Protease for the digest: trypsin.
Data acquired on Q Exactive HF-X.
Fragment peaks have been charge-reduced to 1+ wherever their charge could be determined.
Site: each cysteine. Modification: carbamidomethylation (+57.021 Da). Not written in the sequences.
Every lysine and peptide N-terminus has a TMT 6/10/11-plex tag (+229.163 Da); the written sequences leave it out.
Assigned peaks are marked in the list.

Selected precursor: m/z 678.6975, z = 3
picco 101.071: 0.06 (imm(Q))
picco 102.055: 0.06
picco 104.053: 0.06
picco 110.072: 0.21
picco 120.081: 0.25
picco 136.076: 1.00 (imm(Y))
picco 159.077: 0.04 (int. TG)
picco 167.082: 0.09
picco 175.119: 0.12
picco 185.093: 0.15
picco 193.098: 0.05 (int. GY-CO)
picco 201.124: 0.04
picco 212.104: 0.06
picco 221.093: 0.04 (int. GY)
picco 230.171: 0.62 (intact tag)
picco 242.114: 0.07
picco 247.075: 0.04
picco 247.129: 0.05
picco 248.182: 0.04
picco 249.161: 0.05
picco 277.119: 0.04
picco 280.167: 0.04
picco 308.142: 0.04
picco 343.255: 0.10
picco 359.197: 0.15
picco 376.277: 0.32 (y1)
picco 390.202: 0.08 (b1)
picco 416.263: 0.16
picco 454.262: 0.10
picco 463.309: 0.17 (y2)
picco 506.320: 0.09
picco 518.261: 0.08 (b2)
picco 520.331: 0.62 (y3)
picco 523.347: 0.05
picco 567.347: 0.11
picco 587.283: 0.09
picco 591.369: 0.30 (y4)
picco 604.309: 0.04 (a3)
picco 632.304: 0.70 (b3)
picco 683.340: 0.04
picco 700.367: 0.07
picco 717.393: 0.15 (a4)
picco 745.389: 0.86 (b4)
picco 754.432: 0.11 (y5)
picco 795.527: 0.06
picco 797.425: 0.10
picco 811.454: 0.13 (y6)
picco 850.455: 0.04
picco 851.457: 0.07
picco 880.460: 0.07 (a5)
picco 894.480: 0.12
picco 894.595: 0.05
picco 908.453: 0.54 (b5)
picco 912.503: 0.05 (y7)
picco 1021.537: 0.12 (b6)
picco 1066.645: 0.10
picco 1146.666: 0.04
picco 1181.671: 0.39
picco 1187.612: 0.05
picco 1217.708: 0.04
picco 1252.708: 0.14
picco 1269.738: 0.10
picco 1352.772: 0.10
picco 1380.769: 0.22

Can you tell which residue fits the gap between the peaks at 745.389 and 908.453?
The spacing comes out at 163.064. That corresponds to tyrosine (Y), residue mass 163.063.

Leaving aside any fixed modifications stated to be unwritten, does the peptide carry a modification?
No, nothing to report.

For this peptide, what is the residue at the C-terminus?
K, lysine.

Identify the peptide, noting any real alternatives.
1. CQNIYLTTGYAGSK | 99%

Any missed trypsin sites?
Missed sites: 0.

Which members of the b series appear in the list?
b1, b2, b3, b4, b5 and b6.

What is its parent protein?
NF-kappa-B-repressing factor (NKRF, O15226), residues 246 to 259.